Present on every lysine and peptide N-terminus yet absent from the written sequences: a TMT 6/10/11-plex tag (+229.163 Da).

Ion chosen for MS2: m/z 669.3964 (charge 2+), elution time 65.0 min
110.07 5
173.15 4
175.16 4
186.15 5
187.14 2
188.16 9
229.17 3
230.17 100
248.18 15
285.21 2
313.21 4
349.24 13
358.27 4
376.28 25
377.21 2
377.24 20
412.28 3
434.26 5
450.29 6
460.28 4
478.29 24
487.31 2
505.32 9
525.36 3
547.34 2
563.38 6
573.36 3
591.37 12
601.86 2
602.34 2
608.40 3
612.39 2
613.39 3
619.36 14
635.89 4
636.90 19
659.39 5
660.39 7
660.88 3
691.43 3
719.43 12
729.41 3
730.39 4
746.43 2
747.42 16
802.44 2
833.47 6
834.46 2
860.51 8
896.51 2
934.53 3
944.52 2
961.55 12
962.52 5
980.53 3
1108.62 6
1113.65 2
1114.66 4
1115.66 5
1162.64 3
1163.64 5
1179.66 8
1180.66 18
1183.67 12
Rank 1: FTIQNEK
Certainty: 0.99
Lower-ranked matches: none found
Theoretical neutral mass: 1336.7756 Da | Precursor mass error: +1.9 ppm | Intensity explained: 64% | Protein's organism: Homo sapiens | Residues the ladder does not order: none
What each peak is: 230.17 [intact tag], 349.24 [a1], 358.27 [y1-H2O], 376.28 [y1], 377.24 [b1], 450.29 [a2], 460.28 [b2-H2O], 478.29 [b2], 487.31 [y2-H2O], 505.32 [y2], 563.38 [a3], 573.36 [b3-H2O], 591.37 [b3], 602.34 [y3-NH3], 619.36 [y3], 660.39 [p-H2O^2], 660.88 [p-NH3^2], 691.43 [a4], 719.43 [b4], 729.41 [y4-H2O], 730.39 [y4-NH3], 747.42 [y4], 833.47 [b5], 860.51 [y5], 934.53 [a6], 944.52 [y6-NH3], 961.55 [y6], 962.52 [b6]

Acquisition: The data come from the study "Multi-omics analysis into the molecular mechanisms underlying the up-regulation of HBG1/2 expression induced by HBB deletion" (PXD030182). The biological source of the sample is Homo sapiens. The peptides result from digestion with trypsin. Measured on LTQ Orbitrap (HCD).